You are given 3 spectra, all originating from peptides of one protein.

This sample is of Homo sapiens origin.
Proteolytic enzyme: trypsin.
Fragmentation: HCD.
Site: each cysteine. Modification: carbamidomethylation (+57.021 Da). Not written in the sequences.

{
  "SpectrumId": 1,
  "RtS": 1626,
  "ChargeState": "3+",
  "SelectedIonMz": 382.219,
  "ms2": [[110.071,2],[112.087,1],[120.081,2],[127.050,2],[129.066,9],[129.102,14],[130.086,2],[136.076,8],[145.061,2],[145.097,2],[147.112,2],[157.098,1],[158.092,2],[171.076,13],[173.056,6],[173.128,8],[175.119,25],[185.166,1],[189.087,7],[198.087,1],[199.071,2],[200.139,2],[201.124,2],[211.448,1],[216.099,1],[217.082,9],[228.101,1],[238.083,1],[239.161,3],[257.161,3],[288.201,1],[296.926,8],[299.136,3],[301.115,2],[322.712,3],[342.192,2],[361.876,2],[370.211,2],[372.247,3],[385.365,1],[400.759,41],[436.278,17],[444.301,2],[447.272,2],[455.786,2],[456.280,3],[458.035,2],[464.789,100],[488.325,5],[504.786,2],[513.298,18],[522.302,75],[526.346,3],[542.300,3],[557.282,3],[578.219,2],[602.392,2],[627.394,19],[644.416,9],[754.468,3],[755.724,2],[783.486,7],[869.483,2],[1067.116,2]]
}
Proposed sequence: TN(+0.98)GAGVTVLRR
Assignment confidence: confident, 99%
Annotated peaks:
ion	m/z
y1 +R	175.119
y3 +LR	444.301
y5 +TV	644.416
y5(2+)	322.712
y6(2+) +V	372.247
y7(2+) +G	400.759
y8(2+) +A	436.278
y9(2+) +G	464.789
y10(2+) +N(+0.98)	522.302
b2 +TN(+0.98)	217.082
y1-NH3	158.092
y4-NH3	526.346
y5-NH3	627.394
y7-NH3	783.486
y9-H2O(2+)	455.786
y9-NH3(2+)	456.280
y10-H2O(2+)	513.298
b2-H2O	199.071
a2	189.087
int(GA)	129.066
int(GV-CO)	129.102
int(N(+0.98)G-CO)	145.061
int(GV)	157.098
int(N(+0.98)G)	173.056
int(VT-CO)	173.128
int(VT)	201.124
int(N(+0.98)GAG)	301.115
immonium R-NH3	112.087

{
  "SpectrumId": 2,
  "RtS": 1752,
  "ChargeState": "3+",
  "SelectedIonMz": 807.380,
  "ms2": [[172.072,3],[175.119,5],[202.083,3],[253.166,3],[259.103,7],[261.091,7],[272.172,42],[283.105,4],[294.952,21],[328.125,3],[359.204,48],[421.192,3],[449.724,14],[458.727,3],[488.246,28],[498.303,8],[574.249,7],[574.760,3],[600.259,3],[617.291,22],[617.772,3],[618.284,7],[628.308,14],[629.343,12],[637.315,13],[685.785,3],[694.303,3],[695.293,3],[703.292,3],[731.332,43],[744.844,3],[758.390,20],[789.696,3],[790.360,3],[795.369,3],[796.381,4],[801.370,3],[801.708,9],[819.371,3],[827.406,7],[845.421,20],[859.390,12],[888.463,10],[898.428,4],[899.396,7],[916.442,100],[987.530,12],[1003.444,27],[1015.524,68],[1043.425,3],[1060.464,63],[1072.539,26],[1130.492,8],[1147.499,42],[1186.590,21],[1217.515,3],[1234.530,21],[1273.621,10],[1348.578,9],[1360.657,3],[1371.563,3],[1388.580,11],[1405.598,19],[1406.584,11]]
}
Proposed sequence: LREVMESAVGNSSGSGQNEESPR
Assignment confidence: confident, 99%
Annotated peaks:
ion	m/z
y1 +R	175.119
y2 +P	272.172
y3 +S	359.204
y4 +E	488.246
y5 +E	617.291
y6 +N	731.332
y7 +Q	859.390
y9 +SG	1003.444
y10 +G	1060.464
y11 +S	1147.499
y11(2+)	574.249
y12 +S	1234.530
y12(2+)	617.772
y13 +N	1348.578
y14 +G	1405.598
b4	498.303
b5 +M	629.343
b6 +E	758.390
b7 +S	845.421
b8(2+) +A	458.727
b9 +V	1015.524
b10 +G	1072.539
b11 +N	1186.590
b12 +S	1273.621
b12(2+)	637.315
b13 +S	1360.657
y5-NH3	600.259
y7-H2O(2+)	421.192
y12-NH3	1217.515
y14-NH3	1388.580
y14-H2O(2+)	694.303
b2-NH3	253.166
b7-H2O	827.406
b8-H2O(2+)	449.724
b12-H2O(2+)	628.308
a9	987.530
parent-H2O(3+)	801.370
parent-NH3(3+)	801.708
int(GN)	172.072
int(NS)	202.083
int(GNS)	259.103
int(ME)	261.091

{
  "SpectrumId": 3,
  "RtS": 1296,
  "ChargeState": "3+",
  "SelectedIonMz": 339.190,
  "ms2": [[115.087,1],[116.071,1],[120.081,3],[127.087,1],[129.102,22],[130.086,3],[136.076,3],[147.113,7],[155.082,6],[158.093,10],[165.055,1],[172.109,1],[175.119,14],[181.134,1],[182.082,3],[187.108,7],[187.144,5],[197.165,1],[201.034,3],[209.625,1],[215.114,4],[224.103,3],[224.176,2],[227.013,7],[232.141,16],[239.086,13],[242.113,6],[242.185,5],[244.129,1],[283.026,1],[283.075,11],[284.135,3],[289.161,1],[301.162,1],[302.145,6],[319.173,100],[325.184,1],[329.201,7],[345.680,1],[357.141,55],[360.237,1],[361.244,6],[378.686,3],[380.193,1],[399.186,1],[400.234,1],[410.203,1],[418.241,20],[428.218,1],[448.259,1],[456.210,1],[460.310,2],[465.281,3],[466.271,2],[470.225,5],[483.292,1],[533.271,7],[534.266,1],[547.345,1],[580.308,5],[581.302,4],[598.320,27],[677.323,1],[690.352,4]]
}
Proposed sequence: KLPGSDVSGR
Assignment confidence: confident, 99%
Annotated peaks:
ion	m/z
y1 +R	175.119
y2 +G	232.141
y3 +S	319.173
y4 +V	418.241
y4(2+)	209.625
y5 +D	533.271
y7 +GS	677.323
b2 +KL	242.185
b5 +PGS	483.292
b6 +D	598.320
y1-NH3	158.093
y2-NH3	215.114
y3-H2O	301.162
y3-NH3	302.145
y4-H2O	400.234
y8-H2O(2+)	378.686
b2-H2O	224.176
b5-H2O	465.281
b5-NH3	466.271
b6-H2O	580.308
int(PG-CO)	127.087
int(PG)	155.082
int(VS)	187.108
int(PGS-H2O)	224.103
int(PGS)	242.113
int(VSG)	244.129
int(PGSD)	357.141
int(PGSDV)	456.210

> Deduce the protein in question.
F-box only protein 28 (FBXO28, Q9NVF7).

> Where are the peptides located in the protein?
KLPGSDVSGR (222-231), TNGAGVTVLRR (270-280), LREVMESAVGNSSGSGQNEESPR (324-346).

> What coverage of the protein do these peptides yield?
44 of 368 residues; coverage 12%.